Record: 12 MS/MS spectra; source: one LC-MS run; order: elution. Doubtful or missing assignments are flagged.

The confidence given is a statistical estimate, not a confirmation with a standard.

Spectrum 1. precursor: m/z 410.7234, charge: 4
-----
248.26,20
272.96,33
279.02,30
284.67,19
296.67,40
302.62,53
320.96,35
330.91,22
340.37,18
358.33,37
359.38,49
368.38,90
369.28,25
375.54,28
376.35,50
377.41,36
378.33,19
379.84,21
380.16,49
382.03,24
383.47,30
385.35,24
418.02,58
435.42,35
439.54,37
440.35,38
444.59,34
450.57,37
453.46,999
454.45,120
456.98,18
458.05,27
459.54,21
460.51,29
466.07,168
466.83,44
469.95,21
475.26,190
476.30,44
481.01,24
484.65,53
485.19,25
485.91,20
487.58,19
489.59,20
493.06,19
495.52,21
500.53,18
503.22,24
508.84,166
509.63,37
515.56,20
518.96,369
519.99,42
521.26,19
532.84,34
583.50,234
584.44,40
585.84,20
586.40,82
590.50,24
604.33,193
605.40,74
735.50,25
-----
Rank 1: RRPLHSSAMEVQTK
Reliability: very high
Molecular formula: C68H118N24O21S | Mass error: +1.3 ppm | Bond coverage: 4 of 13 | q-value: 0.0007 | Source protein: Transcription factor 4 (Tcf4, Q60722) | Species: Mus musculus | Precursor neutral mass: 1638.864 Da | Residues the ladder does not order: R1-A8, Q12-K14
Annotation: y6²⁺ 368.38, y3 376.35, b8²⁺ 453.46, y4 475.26, y4+i 476.30, b9²⁺ 518.96, b10²⁺ 583.50, y5-H2O 586.40, y5 604.33, y5+i 605.40, y6 735.50

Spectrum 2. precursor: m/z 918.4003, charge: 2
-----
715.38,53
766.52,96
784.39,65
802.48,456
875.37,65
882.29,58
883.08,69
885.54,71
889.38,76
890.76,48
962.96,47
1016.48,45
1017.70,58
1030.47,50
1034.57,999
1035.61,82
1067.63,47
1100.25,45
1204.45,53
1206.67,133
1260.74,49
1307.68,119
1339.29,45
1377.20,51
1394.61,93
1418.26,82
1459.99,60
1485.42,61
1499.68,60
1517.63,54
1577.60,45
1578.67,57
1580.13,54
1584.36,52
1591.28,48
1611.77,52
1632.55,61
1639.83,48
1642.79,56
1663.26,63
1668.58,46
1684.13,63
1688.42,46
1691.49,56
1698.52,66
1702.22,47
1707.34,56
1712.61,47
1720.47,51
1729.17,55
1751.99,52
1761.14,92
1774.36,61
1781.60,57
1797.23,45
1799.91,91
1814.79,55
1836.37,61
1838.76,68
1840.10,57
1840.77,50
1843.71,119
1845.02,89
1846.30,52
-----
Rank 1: SPQESTGDPGNSSSVSDGK
Reliability: high
Molecular formula: C71H114N22O35 | Mass error: +2.4 ppm | Bond coverage: 6 of 18 | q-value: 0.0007 | Source protein: Zinc finger transcription factor Trps1 (Trps1, Q925H1) | Species: Mus musculus | Precursor neutral mass: 1834.786 Da | Residues the ladder does not order: S1-E4, G7-D8, P9-N11, S12-S16, D17-K19
Annotation: y8 766.52, b8-H2O 784.39, b8 802.48, y11-H2O 1016.48, y11 1034.57, y11+i 1035.61, y13 1206.67, y14 1307.68, y15 1394.61, b16-H2O 1499.68, b16 1517.63

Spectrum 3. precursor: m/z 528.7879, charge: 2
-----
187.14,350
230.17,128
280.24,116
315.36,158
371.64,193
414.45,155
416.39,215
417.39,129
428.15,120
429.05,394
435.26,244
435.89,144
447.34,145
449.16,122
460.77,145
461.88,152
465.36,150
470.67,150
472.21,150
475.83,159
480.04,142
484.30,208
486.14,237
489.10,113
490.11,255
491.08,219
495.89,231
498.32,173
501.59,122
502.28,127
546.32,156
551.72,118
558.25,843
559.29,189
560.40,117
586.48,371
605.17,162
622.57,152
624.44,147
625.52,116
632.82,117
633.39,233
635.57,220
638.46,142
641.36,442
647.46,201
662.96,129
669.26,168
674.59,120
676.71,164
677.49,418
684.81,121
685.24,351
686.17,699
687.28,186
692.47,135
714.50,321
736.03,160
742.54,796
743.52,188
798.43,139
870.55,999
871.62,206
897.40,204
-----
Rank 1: DAQGALIPSGK
Reliability: high
Molecular formula: C45H77N13O16 | Mass error: +0.1 ppm | Bond coverage: 4 of 10 | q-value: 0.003 | Precursor neutral mass: 1055.561 Da | Residues the ladder does not order: D1-A2, A5-I7, P8-K11
Annotation: b2 187.14, b3 315.36, y9²⁺ 435.89, b7 669.26, y7 685.24, y8 742.54, y8+i 743.52, y9 870.55, y9+i 871.62

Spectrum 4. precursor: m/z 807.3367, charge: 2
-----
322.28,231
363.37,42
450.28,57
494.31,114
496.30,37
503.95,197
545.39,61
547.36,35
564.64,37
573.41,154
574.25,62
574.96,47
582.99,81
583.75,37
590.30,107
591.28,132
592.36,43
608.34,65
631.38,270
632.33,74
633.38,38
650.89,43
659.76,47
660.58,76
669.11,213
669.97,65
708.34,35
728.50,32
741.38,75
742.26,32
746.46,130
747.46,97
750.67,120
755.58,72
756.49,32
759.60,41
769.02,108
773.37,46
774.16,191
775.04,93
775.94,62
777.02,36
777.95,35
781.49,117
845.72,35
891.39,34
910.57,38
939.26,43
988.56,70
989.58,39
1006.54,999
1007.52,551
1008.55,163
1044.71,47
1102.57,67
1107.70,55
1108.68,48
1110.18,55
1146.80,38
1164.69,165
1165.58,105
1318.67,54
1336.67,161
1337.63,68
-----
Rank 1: NYGDGTPYDHMTSR
Reliability: very high
Molecular formula: C67H96N20O25S | Mass error: +0.8 ppm | Bond coverage: 9 of 13 | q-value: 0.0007 | Source protein: Transcription factor 4 (Tcf4, Q60722) | Species: Mus musculus | Precursor neutral mass: 1612.659 Da | Residues the ladder does not order: G3-D4, P7-Y8, T12-R14
Annotation: y3 363.37, b4 450.28, y4 494.31, y8²⁺ 503.95, y10²⁺ 582.99, b6-H2O 590.30, b6-NH3 591.28, b6-NH3+i 592.36, b6 608.34, y5 631.38, y5+i 632.33, y12²⁺ 669.11, y6 746.46, y13²⁺ 750.67, y7-H2O 891.39, y8-H2O 988.56, y8 1006.54, y8+i 1007.52, b10-H2O 1102.57, y9 1107.70, y9+i 1108.68, y10 1164.69, y10+i 1165.58, y12-H2O 1318.67, y12 1336.67, y12+i 1337.63

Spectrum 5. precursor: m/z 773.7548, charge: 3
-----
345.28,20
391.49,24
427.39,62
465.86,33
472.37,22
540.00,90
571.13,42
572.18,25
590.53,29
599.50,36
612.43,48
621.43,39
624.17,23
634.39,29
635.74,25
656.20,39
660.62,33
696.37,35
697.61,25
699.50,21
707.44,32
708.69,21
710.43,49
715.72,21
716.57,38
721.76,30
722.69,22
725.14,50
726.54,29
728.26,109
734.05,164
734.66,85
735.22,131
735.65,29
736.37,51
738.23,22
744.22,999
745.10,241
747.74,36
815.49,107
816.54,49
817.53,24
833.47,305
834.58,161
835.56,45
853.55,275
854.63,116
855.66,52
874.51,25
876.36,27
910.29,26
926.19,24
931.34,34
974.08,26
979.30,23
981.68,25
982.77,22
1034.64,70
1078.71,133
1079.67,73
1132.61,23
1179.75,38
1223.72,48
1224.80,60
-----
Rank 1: HPQPHHVPPLTPQPPATLQAR
Reliability: high
Molecular formula: C105H163N33O27 | Mass error: +1.3 ppm | Bond coverage: 7 of 20 | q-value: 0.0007 | Source protein: Transcription factor Atoh1 (Atoh1, P48985) | Species: Mus musculus | Precursor neutral mass: 2318.243 Da | Residues the ladder does not order: P2-Q3, P4-V7, P8-L10, P14-R21
Annotation: b3-H2O 345.28, y10²⁺ 540.00, y11²⁺ 590.53, b11²⁺ 621.43, y20³⁺ 728.26, b13²⁺ 734.05, y14²⁺ 744.22, b7-H2O 815.49, b7-H2O+i 816.54, b7 833.47, b7+i 834.58, y8 853.55, y8+i 854.63, y18²⁺ 979.30, y9 981.68, y10 1078.71, y10+i 1079.67, y11 1179.75

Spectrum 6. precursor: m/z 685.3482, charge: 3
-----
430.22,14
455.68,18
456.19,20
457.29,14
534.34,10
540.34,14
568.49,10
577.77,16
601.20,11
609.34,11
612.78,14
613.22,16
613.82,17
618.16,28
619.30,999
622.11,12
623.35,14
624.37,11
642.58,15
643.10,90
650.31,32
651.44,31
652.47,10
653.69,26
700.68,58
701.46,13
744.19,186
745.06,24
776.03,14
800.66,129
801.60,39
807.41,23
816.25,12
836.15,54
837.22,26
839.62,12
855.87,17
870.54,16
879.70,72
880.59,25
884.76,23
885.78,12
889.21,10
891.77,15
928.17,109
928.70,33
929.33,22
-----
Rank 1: AGAPSALSPNYDAGLHGLQSK
Reliability: high
Molecular formula: C89H140N26O30 | Mass error: -0.0 ppm | Bond coverage: 6 of 20 | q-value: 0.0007 | Source protein: Transcription factor E2-alpha (Tcf3, E9PWE2) | Species: Mus musculus | Precursor neutral mass: 2053.023 Da | Residues the ladder does not order: A1-A3, P9-K21
Annotation: y18³⁺ 619.30, y12-H2O²⁺ or y19³⁺ 643.10, y13²⁺ 700.68, y14²⁺ 744.19, y15²⁺ 800.66, y16²⁺ 836.15, y17²⁺ 879.70, y18²⁺ 928.17

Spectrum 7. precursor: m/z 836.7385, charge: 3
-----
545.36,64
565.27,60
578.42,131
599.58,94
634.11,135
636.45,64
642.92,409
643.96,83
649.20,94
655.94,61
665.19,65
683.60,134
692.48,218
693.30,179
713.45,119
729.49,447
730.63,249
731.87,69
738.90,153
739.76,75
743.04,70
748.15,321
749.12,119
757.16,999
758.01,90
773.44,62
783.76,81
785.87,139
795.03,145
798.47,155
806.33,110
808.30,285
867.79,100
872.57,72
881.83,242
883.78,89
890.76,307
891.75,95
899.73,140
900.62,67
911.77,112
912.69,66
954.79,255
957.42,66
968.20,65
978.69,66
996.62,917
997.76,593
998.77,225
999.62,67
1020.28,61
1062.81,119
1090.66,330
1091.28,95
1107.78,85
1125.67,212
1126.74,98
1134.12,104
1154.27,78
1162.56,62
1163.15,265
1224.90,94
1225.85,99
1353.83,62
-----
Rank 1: SPGSGSQSSGWHEVEPGLPSPSTLK
Reliability: very high
Molecular formula: C108H166N30O39 | Mass error: +0.3 ppm | Bond coverage: 12 of 24 | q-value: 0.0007 | Source protein: Nuclear factor 1 A-type (Nfia, Q02780) | Species: Mus musculus | Precursor neutral mass: 2507.194 Da | Residues the ladder does not order: S1-P2, G5-Q7, G10-H12, G17-L18, P19-S20, P21-K25
Annotation: y5 545.36, b12²⁺ 578.42, b13²⁺ 642.92, b14²⁺ 692.48, y7 729.49, y7+i 730.63, b15-H2O²⁺ 748.15, b15²⁺ 757.16, y16²⁺ 867.79, b18²⁺ 890.76, y9 899.73, y9+i 900.62, y18²⁺ 954.79, y10-H2O 978.69, y10 996.62, y10+i 997.76, y21²⁺ 1090.66, y11 1125.67, y11+i 1126.74, y22²⁺ 1134.12, y23²⁺ 1162.56, y12 1224.90, y13 1353.83

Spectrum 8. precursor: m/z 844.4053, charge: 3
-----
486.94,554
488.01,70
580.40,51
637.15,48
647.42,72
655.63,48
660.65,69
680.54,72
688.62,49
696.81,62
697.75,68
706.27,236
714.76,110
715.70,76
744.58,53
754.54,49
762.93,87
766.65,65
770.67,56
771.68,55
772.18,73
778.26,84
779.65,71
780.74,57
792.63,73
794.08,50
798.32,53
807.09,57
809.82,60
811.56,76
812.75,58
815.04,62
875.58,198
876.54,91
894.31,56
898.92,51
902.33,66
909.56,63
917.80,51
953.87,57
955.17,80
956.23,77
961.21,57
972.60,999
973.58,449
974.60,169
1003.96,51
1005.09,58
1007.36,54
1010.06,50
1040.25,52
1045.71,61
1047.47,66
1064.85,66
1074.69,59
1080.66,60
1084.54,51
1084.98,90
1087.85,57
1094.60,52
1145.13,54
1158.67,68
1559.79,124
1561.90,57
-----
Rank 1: LSYPSHSSADINSSLPPMSTFHR
Reliability: high
Molecular formula: C110H167N31O36S | Mass error: +1.2 ppm | Bond coverage: 6 of 22 | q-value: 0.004 | Source protein: Transcription factor 4 (Tcf4, Q60722) | Species: Mus musculus | Precursor neutral mass: 2530.194 Da | Residues the ladder does not order: L1-Y3, P4-I11, N12-S13, S14-L15, P17-M18, S19-R23
Annotation: y8²⁺ 486.94, y5 647.42, b13²⁺ 680.54, b14-H2O²⁺ 714.76, y7 875.58, y7+i 876.54, y8 972.60, y8+i 973.58, y20²⁺ 1084.98, b11 1158.67, b15 1559.79

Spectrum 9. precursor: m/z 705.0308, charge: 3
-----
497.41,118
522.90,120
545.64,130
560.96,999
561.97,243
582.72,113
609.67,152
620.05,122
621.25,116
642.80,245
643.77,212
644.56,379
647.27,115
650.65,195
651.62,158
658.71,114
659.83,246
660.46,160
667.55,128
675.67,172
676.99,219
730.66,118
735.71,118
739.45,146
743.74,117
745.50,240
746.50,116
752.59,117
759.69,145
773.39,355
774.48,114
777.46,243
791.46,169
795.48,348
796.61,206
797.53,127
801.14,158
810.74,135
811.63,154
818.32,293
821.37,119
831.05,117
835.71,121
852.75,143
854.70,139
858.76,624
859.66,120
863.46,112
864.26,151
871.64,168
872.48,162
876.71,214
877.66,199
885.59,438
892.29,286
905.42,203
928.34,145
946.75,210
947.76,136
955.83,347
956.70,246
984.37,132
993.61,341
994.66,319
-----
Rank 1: LGTHEGLSPTPFMNSNLIGK
Reliability: very high
Molecular formula: C93H149N25O29S | Mass error: +1.5 ppm | Bond coverage: 4 of 19 | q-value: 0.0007 | Source protein: Transcription factor 12 (Tcf12, Q61286) | Species: Mus musculus | Precursor neutral mass: 2112.071 Da | Residues the ladder does not order: L1-S8, P9-T10, P11-M13, N14-I18, G19-K20
Annotation: b10²⁺ 497.41, y10²⁺ 560.96, y7 745.50, y7+i 746.50, b8-H2O 777.46, b8 795.48, b8+i 796.61, b18²⁺ 955.83, b10 993.61

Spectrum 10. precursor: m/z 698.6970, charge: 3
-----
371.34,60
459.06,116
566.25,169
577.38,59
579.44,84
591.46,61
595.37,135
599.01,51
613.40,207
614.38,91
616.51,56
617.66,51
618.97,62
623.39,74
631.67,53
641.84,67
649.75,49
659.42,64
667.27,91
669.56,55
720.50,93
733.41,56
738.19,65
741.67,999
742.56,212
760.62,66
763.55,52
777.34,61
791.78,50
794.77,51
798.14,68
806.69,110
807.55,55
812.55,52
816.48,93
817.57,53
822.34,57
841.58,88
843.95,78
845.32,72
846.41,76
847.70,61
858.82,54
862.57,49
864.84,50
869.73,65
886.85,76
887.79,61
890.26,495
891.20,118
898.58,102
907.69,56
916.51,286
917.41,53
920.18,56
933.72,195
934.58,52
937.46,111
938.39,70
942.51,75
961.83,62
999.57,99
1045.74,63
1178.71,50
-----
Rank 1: DLSPSLPGGILQPVQEDNSK
Reliability: high
Molecular formula: C90H148N24O33 | Mass error: +2.4 ppm | Bond coverage: 9 of 19 | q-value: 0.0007 | Source protein: Transcription factor Atoh1 (Atoh1, P48985) | Species: Mus musculus | Precursor neutral mass: 2093.069 Da | Residues the ladder does not order: D1-L2, P7-I10, L11-Q12, P13-V14, Q15-E16, D17-K20
Annotation: y8²⁺ 459.06, y10²⁺ 579.44, b6-H2O 595.37, b6 613.40, b6+i 614.38, y6 720.50, y14²⁺ 741.67, y15²⁺ 798.14, b16²⁺ 816.48, y16²⁺ 841.58, y17²⁺ 890.26, y8-H2O 898.58, y8 916.51, y8+i 917.41, y18²⁺ 933.72, b10 937.46, b10+i 938.39, b12 1178.71

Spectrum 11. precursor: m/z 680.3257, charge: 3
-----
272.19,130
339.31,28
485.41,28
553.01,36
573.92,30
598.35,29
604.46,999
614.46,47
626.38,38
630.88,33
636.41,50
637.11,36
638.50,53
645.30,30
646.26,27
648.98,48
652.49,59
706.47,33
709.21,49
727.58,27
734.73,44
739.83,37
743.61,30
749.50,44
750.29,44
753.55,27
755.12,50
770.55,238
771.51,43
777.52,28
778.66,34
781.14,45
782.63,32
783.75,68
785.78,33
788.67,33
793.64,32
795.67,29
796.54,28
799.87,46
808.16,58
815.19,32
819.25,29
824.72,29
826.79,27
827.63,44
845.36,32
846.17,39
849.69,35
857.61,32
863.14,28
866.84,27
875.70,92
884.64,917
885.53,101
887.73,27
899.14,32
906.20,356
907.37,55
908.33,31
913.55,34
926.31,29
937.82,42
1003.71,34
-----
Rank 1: no confident match
Precursor neutral mass: 2037.955 Da

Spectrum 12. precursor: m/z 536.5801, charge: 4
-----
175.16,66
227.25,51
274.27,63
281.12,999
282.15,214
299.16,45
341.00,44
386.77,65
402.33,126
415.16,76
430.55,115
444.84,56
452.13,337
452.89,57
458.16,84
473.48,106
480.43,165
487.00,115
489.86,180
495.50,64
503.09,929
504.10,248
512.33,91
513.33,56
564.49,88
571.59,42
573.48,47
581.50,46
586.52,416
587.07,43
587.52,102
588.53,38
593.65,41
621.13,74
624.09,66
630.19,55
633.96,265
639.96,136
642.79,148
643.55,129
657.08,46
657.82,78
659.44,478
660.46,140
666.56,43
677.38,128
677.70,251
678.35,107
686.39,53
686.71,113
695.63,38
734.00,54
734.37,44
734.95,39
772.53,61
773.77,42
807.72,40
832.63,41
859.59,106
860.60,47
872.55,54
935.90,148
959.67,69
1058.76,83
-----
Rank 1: LLILHQAVAVILSLEQQVR
Reliability: very high
Molecular formula: C98H171N27O26 | Mass error: +1.1 ppm | Bond coverage: 13 of 18 | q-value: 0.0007 | Precursor neutral mass: 2142.291 Da | Residues the ladder does not order: H5-V8
Annotation: y1 175.16, b2 227.25, y2 274.27, y3 402.33, y7²⁺ 430.55, b8²⁺ 444.84, b9²⁺ 480.43, y8²⁺ 487.00, y4-H2O 512.33, y15³⁺ 564.49, b11²⁺ 586.52, b12-H2O²⁺ or y17-H2O³⁺ 633.96, y17³⁺ 639.96, y5 659.44, y5+i 660.46, b13²⁺ 686.71, b15²⁺ 807.72, y7 859.59, y7+i 860.60, b17²⁺ 935.90, b9 959.67, b10 1058.76

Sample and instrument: The sample analysed here came from Mus musculus. Experimental condition: material: SHH medulloblastoma tumor; health: SHH medulloblastoma; extract: Flag/HA tandem affinity purification, on-bead trypsin digest. Digestion enzyme: trypsin. Fragmentation: CID; instrument: LTQ Orbitrap Velos. Fragments were measured at unit resolution, so match them within 0.5 m/z.